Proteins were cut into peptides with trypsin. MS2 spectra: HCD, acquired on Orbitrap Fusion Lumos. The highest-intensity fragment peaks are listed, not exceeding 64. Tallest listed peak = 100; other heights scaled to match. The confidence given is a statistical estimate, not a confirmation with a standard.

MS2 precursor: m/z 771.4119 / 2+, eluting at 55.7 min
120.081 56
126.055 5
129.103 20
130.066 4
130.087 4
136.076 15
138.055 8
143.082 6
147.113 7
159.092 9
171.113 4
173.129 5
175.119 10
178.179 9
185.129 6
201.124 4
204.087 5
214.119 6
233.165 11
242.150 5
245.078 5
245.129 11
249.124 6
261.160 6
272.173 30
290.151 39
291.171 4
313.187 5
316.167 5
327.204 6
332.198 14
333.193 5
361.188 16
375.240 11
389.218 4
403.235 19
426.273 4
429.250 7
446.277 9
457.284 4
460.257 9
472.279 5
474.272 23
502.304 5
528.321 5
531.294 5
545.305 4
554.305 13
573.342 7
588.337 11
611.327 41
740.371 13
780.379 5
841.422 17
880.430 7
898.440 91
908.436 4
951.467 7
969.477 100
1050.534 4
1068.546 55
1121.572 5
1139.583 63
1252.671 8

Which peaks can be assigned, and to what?
175.119 is y1, 272.173 is y2, 554.305 is y5, 611.327 is y6, 740.371 is y7, 841.422 is y8, 898.440 is y9, 969.477 is y10, 1068.546 is y11, 1139.583 is y12, 1252.671 is y13, 143.082 is b2, 290.151 is b3, 403.235 is b4, 474.272 is b5, 573.342 is b6, 880.430 is y9-H2O, 951.467 is y10-H2O, 1050.534 is y11-H2O, 1121.572 is y12-H2O, 375.240 is a4, 446.277 is a5, 171.113 is int. AV, 185.129 is int. IA, 233.165 is int. FI-CO, 242.150 is int. AVA, 261.160 is int. FI, 332.198 is int. AFI, 120.081 is imm(F)

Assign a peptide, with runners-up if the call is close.
1. AAFIAVAGTEGPGQPR, probability 99%

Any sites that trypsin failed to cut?
No, none.

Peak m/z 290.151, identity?
The peak at m/z 290.151 is b3: the first 3 residues (AAF), charge 1+.